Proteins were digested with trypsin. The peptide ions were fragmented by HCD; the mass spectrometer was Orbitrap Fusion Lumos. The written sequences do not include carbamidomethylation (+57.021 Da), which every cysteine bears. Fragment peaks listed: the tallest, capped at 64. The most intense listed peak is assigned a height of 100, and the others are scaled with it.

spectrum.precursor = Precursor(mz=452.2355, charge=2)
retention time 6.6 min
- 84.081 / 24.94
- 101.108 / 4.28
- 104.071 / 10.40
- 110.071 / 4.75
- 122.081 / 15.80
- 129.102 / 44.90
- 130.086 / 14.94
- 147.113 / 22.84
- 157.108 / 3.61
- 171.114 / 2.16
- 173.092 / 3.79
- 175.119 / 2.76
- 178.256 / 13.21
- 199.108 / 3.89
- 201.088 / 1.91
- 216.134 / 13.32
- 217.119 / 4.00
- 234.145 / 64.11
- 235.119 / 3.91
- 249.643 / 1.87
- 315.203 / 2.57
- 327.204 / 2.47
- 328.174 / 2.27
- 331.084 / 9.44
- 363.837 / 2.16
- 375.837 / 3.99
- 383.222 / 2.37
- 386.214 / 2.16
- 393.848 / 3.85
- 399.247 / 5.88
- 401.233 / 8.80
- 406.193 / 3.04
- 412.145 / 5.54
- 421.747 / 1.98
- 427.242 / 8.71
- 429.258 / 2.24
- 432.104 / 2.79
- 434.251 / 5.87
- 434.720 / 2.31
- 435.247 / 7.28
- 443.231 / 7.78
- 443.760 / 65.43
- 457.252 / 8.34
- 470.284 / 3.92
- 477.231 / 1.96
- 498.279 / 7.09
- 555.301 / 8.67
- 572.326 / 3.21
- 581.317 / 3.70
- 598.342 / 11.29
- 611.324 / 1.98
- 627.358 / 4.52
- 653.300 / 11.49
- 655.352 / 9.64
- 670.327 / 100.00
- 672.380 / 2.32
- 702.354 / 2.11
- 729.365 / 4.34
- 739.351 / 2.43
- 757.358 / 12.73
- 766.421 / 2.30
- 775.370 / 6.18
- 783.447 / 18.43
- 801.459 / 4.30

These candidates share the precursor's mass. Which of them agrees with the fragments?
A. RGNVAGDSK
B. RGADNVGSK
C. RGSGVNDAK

The answer is A.

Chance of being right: 0.99
What each peak is: [(147.113, "y1"), (234.145, "y2"), (406.193, "y4"), (477.231, "y5"), (328.174, "b3"), (427.242, "b4"), (498.279, "b5"), (249.643, "b5²⁺"), (555.301, "b6"), (670.327, "b7"), (757.358, "b8"), (129.102, "y1-H2O"), (130.086, "y1-NH3"), (216.134, "y2-H2O"), (217.119, "y2-NH3"), (653.300, "b7-NH3"), (739.351, "b8-H2O"), (399.247, "a4"), (470.284, "a5"), (729.365, "a8"), (443.231, "precursor-H2O²⁺"), (171.114, "internal VA"), (84.081, "Imm-K-NH3"), (101.108, "Imm-K")]